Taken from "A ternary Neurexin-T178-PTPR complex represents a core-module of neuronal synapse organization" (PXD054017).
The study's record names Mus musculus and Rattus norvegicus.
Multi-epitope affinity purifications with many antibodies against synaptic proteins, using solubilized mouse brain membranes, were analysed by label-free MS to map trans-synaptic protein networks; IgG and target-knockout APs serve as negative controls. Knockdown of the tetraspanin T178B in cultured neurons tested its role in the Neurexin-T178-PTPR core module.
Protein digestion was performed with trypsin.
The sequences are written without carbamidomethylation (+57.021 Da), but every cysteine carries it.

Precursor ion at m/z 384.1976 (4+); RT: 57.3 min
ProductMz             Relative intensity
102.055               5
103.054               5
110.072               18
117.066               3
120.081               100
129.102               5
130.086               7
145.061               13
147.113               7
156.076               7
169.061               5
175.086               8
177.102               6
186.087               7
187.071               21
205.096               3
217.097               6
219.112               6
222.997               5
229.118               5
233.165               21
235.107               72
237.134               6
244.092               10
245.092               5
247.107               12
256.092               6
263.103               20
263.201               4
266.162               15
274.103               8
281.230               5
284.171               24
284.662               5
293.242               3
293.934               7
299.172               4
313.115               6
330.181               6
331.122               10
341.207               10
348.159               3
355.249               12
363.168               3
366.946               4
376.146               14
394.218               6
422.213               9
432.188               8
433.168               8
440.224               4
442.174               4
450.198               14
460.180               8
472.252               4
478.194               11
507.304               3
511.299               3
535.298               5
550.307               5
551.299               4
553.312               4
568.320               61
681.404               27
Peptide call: SGEGFIDFIGQVHK 0.99
Modifications: none
Elemental formula: C70H104N18O21
Theoretical neutral mass: 1532.7623 Da
Mass error: -0.7 ppm
Matched intensity: 75%
Bonds covered: 10 of 13
Observed mass: 1532.761 Da
Annotated peaks:
| m/z | ion |
|---|---|
| 102.055 | Imm-E |
| 110.072 | Imm-H |
| 117.066 | a2 |
| 120.081 | Imm-F |
| 129.102 | y1-H2O |
| 130.086 | y1-NH3 |
| 145.061 | b2 |
| 147.113 | y1 |
| 169.061 | internal GE-H2O |
| 177.102 | internal GF-CO |
| 186.087 | internal GQ |
| 187.071 | internal GE |
| 205.096 | internal GF |
| 229.118 | internal ID |
| 235.107 | internal DF-CO |
| 237.134 | internal VH |
| 244.092 | internal GEG |
| 256.092 | b3-H2O |
| 263.103 | internal DF |
| 266.162 | y2-H2O |
| 274.103 | b3 |
| 284.171 | y2 |
| 284.662 | y5++ |
| 299.172 | internal IGQ |
| 313.115 | b4-H2O |
| 331.122 | b4 |
| 341.207 | y6++ |
| 422.213 | internal GQVH |
| 450.198 | a5 |
| 460.180 | b5-H2O |
| 472.252 | y8++ |
| 478.194 | b5 |
| 511.299 | y4 |
| 551.299 | y5-NH3 |
| 568.320 | y5 |
| 681.404 | y6 |